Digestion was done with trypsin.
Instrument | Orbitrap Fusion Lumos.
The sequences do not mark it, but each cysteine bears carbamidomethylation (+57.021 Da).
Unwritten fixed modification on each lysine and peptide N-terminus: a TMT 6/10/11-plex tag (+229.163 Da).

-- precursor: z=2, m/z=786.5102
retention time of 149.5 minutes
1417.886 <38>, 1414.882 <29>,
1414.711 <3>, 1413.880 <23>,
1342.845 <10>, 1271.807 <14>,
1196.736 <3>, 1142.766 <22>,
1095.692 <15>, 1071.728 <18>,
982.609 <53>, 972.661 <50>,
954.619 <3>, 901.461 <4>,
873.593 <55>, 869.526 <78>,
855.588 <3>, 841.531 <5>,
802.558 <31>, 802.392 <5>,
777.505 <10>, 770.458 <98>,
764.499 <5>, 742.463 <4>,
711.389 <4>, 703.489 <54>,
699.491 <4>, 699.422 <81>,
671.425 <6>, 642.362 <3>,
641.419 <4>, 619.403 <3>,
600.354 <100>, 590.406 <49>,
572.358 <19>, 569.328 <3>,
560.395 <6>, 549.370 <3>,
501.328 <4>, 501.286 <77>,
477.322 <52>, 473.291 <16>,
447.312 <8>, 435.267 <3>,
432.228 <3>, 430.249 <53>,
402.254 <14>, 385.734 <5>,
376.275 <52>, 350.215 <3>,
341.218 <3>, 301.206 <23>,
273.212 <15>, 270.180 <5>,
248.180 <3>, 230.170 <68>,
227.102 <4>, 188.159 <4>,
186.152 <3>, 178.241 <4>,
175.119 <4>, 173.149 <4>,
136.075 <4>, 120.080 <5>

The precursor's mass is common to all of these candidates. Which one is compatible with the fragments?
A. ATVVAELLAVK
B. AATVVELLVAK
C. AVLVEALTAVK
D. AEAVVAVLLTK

Selected: D, AEAVVAVLLTK. Matches (b and y ions) = 7 for A, 8 for B, 4 for C and 20 for D.

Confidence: 0.99
Peak identities:
ion	m/z
y_1	376.275
y_2	477.322
y_3	590.406
y_4	703.489
y_5	802.558
y_6	873.593
y_7	972.661
y_8	1071.728
y_9	1142.766
y_10	1271.807
b_1	301.206
b_2	430.249
b_3	501.286
b_4	600.354
b_5	699.422
b_6	770.458
b_7	869.526
b_8	982.609
b_9	1095.692
b_10	1196.736
y_6-18	855.588
a_1	273.212
a_2	402.254
a_3	473.291
a_4	572.358
a_5	671.425
a_6	742.463
a_7	841.531
a_8	954.619
precursor-18^2+	777.505
internal-AVV	270.180
internal-AVVA	341.218
intact tag	230.170